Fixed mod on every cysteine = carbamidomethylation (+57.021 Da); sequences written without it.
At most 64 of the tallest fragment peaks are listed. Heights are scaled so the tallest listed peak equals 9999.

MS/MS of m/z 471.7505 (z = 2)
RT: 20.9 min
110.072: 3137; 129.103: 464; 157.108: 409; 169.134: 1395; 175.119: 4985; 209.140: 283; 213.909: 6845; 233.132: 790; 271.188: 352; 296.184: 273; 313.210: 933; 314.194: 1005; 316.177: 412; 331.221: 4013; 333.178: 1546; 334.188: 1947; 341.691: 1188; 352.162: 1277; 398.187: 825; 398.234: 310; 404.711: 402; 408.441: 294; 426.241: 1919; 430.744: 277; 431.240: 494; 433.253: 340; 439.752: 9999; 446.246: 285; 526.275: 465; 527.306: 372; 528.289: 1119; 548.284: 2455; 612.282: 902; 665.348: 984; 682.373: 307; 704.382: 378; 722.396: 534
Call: M[Oxidation]LHVDRR (very strong, 99%)
Modifications: oxidation on M1
Chemical formula: C38H67N15O11S
Mass error: -0.1 ppm
Explained intensity: 73%
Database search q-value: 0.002
Order taken from the database: none
Fragment annotation: {"439.752": "parent-CH4SO++", "175.119": "y1+", "331.221": "y2+", "110.072": "imm. H", "548.284": "b5-CH4SO+", "334.188": "b3-CH4SO+", "333.178": "y5-NH3++", "352.162": "internal-HVD", "341.691": "y5++", "528.289": "y4-NH3+", "314.194": "y2-NH3+", "665.348": "y5-NH3+", "313.210": "y2-H2O+", "612.282": "b5+", "398.187": "b3+", "233.132": "a2+", "157.108": "y1-H2O+", "704.382": "b6-CH4SO+", "527.306": "y4-H2O+", "433.253": "b4-CH4SO+", "398.234": "y6++", "682.373": "y5+", "446.246": "y3+"}

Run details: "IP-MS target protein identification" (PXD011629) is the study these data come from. The sample: material: SDS-PAGE gel band of immunoprecipitate; treatment: immunoprecipitation with monoclonal antibody; extract: antibody pull-down, in-gel digest. Proteins were cut into peptides with trypsin. The experiment used HCD for fragmentation.